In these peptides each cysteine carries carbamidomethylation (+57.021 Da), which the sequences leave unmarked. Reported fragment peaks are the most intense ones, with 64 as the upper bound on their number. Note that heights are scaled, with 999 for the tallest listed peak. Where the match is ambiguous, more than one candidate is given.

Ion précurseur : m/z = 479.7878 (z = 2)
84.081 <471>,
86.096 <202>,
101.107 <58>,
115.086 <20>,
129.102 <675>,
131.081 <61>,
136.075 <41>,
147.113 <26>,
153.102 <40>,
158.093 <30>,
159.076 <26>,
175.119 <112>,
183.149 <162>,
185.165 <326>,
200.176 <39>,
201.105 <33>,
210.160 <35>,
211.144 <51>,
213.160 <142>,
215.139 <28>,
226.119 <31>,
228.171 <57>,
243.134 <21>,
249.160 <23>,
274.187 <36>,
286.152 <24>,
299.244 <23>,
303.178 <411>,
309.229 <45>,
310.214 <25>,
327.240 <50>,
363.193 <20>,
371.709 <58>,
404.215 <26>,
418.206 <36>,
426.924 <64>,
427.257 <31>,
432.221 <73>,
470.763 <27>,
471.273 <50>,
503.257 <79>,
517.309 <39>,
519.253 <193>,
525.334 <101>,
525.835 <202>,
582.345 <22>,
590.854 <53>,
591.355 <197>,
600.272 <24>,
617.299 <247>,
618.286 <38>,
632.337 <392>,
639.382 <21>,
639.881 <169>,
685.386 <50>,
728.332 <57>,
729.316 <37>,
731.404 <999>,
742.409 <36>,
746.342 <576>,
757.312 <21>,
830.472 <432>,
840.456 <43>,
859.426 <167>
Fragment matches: 731.404 is y7, 84.081 is K-NH3 immonium, 830.472 is y8, 303.178 is y3, 632.337 is y6, 185.165 is int VL-CO, 86.096 is L/I immonium, 519.253 is y5, 213.160 is int VL, 175.119 is y1, 101.107 is a1, 228.171 is b2, 211.144 is b2-NH3, 471.273 is precursor-NH3 2+, 327.240 is b3, 309.229 is b3-H2O, 200.176 is a2, 418.206 is y4, 210.160 is b2-H2O, 158.093 is y1-NH3, 215.139 is int LT, 310.214 is b3-NH3, 286.152 is y3-NH3, 299.244 is a3
Top hit: KVVLTDGAR (near certain)
Mods: none; Elemental formula: C41H75N13O13; Calculated monoisotopic mass: 957.5607 Da; Backbone bonds with an ion: 7 of 8; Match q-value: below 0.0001; Species: Toxoplasma gondii; Measured neutral mass: 957.561 Da; Order not fixed by the main ion series: G7-A8

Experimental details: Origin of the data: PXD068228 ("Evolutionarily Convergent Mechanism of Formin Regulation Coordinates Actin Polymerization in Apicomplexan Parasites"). Origin (species): Toxoplasma gondii ME49. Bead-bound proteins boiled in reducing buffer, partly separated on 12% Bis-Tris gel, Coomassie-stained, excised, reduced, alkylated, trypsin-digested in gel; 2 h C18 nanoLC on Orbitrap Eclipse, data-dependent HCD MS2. Sample conditions: strain: ME49; extract: in-gel tryptic digest. enzyme=trypsin. Which instrument? Orbitrap Eclipse.